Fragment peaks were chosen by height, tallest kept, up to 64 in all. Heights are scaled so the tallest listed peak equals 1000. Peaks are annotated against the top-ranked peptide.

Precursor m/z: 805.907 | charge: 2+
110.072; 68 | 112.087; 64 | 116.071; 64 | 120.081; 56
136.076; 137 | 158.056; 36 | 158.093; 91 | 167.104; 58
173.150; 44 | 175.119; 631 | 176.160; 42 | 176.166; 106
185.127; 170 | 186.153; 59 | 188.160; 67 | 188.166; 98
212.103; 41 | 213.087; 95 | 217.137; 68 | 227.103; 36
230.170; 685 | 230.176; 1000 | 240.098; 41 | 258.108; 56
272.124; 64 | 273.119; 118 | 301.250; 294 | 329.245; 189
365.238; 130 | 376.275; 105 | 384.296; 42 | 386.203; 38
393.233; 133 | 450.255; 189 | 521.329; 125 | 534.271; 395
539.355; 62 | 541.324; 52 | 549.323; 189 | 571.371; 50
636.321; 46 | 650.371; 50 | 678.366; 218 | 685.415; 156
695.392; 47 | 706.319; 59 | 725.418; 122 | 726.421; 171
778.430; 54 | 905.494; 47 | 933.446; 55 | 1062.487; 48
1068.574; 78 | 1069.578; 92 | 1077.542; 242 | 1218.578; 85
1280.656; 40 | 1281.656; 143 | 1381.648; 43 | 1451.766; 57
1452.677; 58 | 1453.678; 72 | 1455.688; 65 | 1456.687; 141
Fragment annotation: 175.12 y1+; 534.27 y4+; 706.32 y6+; 933.45 y8+; 1062.49 y9+; 1218.58 y11+; 393.23 b1+; 450.26 b2+; 549.32 b3+; 678.37 b4+; 905.49 b6+; 1077.54 b8+; 158.09 y1-NH3+; 273.12 y2-NH3+; 386.20 y3-NH3+; 365.24 a1+; 521.33 a3+; 650.37 a4+; 272.12 int(VGD); 112.09 imm R-NH3; 136.08 imm Y; 230.17 cleaved tag
Candidate peptides: {"[+229.1629]-YGVEQVGDMIDR": 0.99}
PTMs: a TMT 6/10/11-plex tag on the N-terminus; Theoretical neutral mass: 1609.7973 Da; Intensity explained: 46%; Measured neutral mass: 1609.799 Da; Order not shown by the fragments: Q5-V6, G7-D8, M9-D11

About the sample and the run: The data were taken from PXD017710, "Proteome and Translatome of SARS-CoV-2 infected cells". The sample was taken from Homo sapiens. Sample conditions: run type: fraction series; material: cells; fraction: 2. Enzymatic digestion was performed using trypsin. MS2 spectra: HCD, acquired on Q Exactive HF.